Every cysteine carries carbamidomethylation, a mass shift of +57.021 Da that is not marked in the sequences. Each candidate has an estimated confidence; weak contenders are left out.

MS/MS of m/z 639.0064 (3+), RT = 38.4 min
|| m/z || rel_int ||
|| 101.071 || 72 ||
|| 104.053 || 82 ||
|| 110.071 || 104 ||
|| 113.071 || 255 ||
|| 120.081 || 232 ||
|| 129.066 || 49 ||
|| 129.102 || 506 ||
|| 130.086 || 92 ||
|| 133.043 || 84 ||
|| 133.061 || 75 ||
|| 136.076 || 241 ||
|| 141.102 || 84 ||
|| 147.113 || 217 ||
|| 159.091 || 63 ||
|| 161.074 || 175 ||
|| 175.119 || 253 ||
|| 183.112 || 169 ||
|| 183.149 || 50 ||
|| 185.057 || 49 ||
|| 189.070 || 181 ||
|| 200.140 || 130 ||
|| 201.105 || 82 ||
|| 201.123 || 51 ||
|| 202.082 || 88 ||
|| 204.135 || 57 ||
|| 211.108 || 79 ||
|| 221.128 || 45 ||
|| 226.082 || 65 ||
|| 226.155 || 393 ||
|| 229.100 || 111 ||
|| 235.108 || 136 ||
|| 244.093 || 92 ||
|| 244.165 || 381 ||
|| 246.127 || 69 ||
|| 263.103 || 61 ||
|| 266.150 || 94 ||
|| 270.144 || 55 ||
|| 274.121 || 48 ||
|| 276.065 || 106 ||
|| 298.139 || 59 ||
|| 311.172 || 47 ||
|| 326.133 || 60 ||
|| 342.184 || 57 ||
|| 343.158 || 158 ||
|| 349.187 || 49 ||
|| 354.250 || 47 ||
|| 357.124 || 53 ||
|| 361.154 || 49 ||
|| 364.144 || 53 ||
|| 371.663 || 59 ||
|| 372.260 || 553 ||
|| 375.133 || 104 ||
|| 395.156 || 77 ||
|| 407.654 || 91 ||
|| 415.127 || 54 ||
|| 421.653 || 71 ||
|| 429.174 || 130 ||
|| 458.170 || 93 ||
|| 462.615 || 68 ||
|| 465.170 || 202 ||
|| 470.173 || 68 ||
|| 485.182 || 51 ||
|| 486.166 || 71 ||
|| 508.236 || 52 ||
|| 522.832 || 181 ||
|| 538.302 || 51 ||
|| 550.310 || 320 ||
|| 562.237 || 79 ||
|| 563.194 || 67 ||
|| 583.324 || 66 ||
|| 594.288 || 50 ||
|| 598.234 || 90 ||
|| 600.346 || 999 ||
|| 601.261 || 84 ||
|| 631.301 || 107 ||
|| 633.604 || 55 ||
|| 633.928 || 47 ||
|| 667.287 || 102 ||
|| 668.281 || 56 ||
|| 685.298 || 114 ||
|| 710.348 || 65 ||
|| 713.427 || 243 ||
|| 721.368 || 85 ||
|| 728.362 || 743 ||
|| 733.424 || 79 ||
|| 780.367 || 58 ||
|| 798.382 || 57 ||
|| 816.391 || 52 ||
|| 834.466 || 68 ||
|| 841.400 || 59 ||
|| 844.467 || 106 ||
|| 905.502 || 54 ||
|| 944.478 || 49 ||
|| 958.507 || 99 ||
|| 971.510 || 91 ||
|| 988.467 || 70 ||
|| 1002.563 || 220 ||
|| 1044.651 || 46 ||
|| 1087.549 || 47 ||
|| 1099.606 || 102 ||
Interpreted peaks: 147.11 is y1 +K, 372.26 is y3 +PK, 733.42 is y6 +FVD, 834.47 is y7 +T, 905.50 is y8 +A, 1002.56 is y9 +P, 1099.61 is y10 +P, 550.31 is y10++, 343.16 is b3 +QVD, 816.39 is b7, 129.10 is y1-H2O, 130.09 is y1-NH3, 354.25 is y3-H2O, 211.11 is b2-NH3, 326.13 is b3-NH3, 485.18 is b4-H2O, 486.17 is b4-NH3, 685.30 is b6-H2O, 798.38 is b7-H2O, 101.07 is a1, 200.14 is a2, 266.15 is internal PPA, 270.14 is internal PAT, 361.15 is internal CLS, 375.13 is internal VDC, 120.08 is Imm-F, 133.04 is Imm-C(cam)
Proposed peptides: {"QVDCLSLPPATFVDPKK": 0.99}
Modifications: only the fixed ones; Precursor mass error: +2.8 ppm; Share of listed intensity explained: 30%; Observed mass: 1913.997 Da; Order not shown by the fragments: Q1-D3, C4-L7, F12-D14, P15-K16

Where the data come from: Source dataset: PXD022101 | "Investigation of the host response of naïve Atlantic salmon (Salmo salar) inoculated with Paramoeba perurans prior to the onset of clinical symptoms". The origin of the sample is Salmo salar. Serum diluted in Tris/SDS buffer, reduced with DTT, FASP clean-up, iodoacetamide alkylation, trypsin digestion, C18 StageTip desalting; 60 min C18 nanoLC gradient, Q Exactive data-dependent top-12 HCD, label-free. The sample: material: blood serum. Proteins were cut into peptides with trypsin. For these measurements the instrument was Q Exactive and fragmentation was done by HCD.